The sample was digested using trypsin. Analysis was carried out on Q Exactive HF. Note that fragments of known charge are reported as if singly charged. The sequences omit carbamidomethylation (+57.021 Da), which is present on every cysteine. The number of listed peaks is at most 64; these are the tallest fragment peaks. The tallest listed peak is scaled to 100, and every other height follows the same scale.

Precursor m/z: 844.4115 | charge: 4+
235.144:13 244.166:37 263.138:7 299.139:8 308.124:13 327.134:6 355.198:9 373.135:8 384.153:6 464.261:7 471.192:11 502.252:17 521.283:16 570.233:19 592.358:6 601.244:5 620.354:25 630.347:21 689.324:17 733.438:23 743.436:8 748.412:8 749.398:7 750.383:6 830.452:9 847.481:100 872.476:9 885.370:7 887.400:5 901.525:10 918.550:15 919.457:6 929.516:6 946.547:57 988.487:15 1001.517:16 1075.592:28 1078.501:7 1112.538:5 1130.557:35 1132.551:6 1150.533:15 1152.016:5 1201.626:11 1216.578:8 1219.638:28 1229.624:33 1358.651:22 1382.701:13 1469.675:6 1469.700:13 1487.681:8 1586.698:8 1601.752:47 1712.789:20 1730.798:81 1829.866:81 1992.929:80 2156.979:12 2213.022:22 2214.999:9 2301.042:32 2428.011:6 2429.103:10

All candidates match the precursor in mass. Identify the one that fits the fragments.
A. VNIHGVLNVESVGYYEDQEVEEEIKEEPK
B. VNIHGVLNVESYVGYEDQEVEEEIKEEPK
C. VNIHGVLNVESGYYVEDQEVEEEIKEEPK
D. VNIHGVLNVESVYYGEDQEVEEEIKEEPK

Answer: C
For the b and y ions, the match counts are 21 for A, 21 for B, 25 for C and 21 for D.

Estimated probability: 99%
Labelled peaks: YV-CO internal (235.14) | y2 (244.17) | YV internal (263.14) | YY-CO internal (299.14) | SGY internal (308.12) | YY internal (327.13) | y3-H2O (355.20) | EDQ internal (373.14) | GYY internal (384.15) | b4 (464.26) | y4 (502.25) | b5 (521.28) | a6 (592.36) | b6 (620.35) | y5 (630.35) | b7 (733.44) | y6 (743.44) | b8-NH3 (830.45) | b8 (847.48) | y7 (872.48) | a9 (918.55) | b9-NH3 (929.52) | b9 (946.55) | y8 (1001.52) | b10 (1075.59) | y17++ (1078.50) | y9-H2O (1112.54) | y9 (1130.56) | y19++ (1150.53) | b12-H2O (1201.63) | b12 (1219.64) | y10 (1229.62) | b13 (1382.70) | y12-NH3 (1469.70) | y13 (1601.75) | y14-H2O (1712.79) | y14 (1730.80) | y15 (1829.87) | y16 (1992.93) | y18 (2213.02) | y20 (2429.10)